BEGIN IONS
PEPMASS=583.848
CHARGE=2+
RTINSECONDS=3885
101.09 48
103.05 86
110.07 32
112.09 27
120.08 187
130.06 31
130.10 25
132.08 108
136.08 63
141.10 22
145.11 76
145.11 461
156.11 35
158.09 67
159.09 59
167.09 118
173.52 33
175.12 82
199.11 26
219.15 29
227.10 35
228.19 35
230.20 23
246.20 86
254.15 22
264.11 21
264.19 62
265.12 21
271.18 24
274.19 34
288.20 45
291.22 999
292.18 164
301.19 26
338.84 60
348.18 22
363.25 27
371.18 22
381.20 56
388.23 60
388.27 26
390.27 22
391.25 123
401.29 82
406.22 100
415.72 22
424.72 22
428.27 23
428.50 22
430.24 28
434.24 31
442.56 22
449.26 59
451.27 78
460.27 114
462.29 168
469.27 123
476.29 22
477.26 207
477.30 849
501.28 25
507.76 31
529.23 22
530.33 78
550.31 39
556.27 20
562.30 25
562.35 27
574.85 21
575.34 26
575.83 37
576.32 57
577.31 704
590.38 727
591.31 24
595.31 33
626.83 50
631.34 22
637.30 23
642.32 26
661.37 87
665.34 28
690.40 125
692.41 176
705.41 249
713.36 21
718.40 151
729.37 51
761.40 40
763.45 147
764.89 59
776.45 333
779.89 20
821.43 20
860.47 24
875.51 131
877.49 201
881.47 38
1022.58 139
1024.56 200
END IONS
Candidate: (itraq4)-FVADLWK(itraq4)
Match confidence: 99%
Modifications: an iTRAQ 4-plex tag on the N-terminus and an iTRAQ 4-plex tag on K7; Elemental formula: C52[13C]6H87N11[15N]2O12; Calculated mass: 1165.6739 Da; Explained intensity: 52%; Residues whose order the peaks leave open: none
Matched peaks:
  120.08 immonium F
  159.09 immonium W
  264.19 a1
  274.19 y1-NH3
  291.22 y1
  292.18 b1
  363.25 a2
  391.25 b2
  460.27 y2-NH3
  462.29 b3
  477.30 y2
  574.85 precursor-H2O^2
  575.34 precursor-NH3^2
  577.31 b4
  590.38 y3
  690.40 b5
  705.41 y4
  776.45 y5
  875.51 y6

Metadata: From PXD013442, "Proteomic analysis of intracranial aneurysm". Source organism: Homo sapiens. The study examines the proteomic basis of intracranial aneurysm formation, rupture and subsequent cerebral vasospasm. Pooled brain vessel tissue and serum from three patient subgroups with intracranial aneurysm and a control group without cerebrovascular disorder were compared by iTRAQ labelling, with each run holding all four groups. Recorded for this sample: material: brain vessel tissue; groups in itraq mix: control and three intracranial aneurysm subgroups (pooled). The digestion used trypsin. Mass spectrometer: LTQ Orbitrap. Fragmentation method: HCD.